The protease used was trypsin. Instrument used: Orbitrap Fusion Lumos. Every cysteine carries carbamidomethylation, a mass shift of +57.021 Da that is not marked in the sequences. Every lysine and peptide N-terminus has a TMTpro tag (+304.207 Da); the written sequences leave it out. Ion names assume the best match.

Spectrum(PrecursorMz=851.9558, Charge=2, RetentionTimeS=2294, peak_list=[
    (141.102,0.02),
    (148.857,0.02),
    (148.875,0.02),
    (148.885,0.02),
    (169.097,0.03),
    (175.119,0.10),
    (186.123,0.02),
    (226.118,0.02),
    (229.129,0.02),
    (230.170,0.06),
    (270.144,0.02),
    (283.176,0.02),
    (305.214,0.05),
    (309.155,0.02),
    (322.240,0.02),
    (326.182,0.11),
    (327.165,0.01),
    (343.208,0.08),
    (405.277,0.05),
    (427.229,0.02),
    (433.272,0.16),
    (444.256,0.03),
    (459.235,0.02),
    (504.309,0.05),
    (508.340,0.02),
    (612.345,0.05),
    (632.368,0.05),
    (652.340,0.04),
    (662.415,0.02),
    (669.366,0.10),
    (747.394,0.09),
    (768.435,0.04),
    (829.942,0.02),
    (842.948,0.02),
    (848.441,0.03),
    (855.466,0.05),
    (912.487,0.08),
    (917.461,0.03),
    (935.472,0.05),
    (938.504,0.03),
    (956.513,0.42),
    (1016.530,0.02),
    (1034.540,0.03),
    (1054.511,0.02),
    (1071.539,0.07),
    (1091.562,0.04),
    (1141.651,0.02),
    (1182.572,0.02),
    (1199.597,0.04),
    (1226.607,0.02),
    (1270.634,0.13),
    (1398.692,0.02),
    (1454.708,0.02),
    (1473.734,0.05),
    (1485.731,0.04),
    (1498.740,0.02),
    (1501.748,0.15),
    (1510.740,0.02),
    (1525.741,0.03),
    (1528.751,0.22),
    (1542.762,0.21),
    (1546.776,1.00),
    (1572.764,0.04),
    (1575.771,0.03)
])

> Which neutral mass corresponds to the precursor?
With 1.00728 as the proton mass, (m/z − 1.00728) × 2 = 1701.897 Da.

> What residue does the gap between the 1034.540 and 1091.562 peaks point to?
That is a gap of 57.022, so it matches glycine (G) (residue mass 57.021).

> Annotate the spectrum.
141.10 [internal PA-CO]; 169.10 [internal PA]; 175.12 [y1]; 226.12 [internal GPA]; 229.13 [y2-NH3]; 270.14 [internal PAT]; 305.21 [tag ion]; 326.18 [y3-NH3]; 327.17 [internal GPAT]; 343.21 [y3]; 405.28 [a1]; 427.23 [y4-NH3]; 433.27 [b1]; 444.26 [y4]; 504.31 [b2]; 612.35 [y6]; 632.37 [b3]; 652.34 [y7-NH3]; 669.37 [y7]; 747.39 [b4]; 768.44 [y8]; 842.95 [p-H2O 2+]; 848.44 [b5]; 855.47 [y9]; 917.46 [b6-H2O]; 935.47 [b6]; 938.50 [y10-H2O]; 956.51 [y10]; 1016.53 [b7-H2O]; 1034.54 [b7]; 1054.51 [y11-NH3]; 1071.54 [y11]; 1091.56 [b8]; 1182.57 [y12-NH3]; 1199.60 [y12]; 1270.63 [y13]

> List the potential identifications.
QAQDTSVGPATPAR
Assignment confidence: almost certain